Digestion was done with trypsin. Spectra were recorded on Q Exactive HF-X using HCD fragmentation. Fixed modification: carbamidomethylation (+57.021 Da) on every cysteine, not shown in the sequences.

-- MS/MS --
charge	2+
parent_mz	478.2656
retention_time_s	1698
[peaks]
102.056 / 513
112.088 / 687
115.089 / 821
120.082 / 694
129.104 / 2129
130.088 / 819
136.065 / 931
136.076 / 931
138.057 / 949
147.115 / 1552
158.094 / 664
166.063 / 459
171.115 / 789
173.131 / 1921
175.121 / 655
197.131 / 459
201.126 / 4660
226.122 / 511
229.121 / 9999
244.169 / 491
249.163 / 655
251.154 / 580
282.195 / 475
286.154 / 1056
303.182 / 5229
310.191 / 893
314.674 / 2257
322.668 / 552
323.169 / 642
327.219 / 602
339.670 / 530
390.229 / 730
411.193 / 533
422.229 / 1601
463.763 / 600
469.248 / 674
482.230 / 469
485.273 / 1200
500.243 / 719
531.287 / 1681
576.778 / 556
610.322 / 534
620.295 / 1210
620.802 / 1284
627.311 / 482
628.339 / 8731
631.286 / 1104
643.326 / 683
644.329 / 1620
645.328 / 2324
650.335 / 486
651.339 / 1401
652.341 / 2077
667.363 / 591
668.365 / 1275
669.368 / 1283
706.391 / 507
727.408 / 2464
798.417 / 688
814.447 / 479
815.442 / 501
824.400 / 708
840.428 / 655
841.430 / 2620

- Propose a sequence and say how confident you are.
  VEVPPSEAK (confident)

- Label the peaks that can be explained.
  229.12 (b2), 628.34 (y6), 201.13 (a2), 727.41 (y7), 314.67 (y6 2+), 129.10 (y1-H2O), 531.29 (y5), 147.12 (y1), 130.09 (y1-NH3), 610.32 (y6-H2O), 411.19 (internal PPSE), 102.06 (imm. E), 482.23 (internal PPSEA)

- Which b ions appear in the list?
  b2.

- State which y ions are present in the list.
  y1, y5, y6 and y7.

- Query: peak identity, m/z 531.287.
  The ion observed at m/z 531.287 is y5. It represents the last 5 residues (PSEAK), charge 1+.

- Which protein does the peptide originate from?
  Uncharacterized protein (CNY62_00430, A0A1D2L5Z1, Brochothrix thermosphacta), residues 74 to 82.